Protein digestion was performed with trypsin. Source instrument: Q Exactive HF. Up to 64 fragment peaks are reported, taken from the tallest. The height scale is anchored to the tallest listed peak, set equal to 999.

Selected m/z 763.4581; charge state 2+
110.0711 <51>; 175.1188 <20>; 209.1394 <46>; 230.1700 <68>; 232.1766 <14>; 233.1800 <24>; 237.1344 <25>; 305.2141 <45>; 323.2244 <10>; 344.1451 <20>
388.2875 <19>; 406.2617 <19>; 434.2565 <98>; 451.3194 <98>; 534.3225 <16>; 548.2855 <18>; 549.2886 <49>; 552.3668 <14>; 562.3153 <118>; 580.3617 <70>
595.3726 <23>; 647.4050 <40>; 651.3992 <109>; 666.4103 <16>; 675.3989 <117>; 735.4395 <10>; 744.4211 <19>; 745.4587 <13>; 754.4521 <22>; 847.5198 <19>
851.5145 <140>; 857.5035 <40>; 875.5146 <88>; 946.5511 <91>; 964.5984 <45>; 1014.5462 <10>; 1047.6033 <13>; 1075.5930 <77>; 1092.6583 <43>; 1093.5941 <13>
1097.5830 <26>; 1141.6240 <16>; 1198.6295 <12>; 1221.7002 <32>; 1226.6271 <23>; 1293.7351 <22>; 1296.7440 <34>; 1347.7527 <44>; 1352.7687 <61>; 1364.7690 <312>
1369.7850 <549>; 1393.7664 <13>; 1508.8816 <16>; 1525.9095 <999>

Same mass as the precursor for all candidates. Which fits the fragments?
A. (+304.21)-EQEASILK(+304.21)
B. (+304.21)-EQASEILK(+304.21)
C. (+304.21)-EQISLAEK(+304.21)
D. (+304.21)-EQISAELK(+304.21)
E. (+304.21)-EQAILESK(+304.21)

Answer C: (+304.21)-EQISLAEK(+304.21).

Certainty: 0.99
What each peak is: [(305.2141, "tag ion"), (406.2617, "a1"), (434.2565, "b1"), (451.3194, "y1"), (534.3225, "a2"), (562.3153, "b2"), (580.3617, "y2"), (647.4050, "a3"), (651.3992, "y3"), (675.3989, "b3"), (744.4211, "b4-H2O"), (754.4521, "parent-H2O++"), (847.5198, "a5"), (851.5145, "y5"), (857.5035, "b5-H2O"), (875.5146, "b5"), (946.5511, "b6"), (964.5984, "y6"), (1047.6033, "a7"), (1075.5930, "b7"), (1092.6583, "y7"), (1525.9095, "parent")]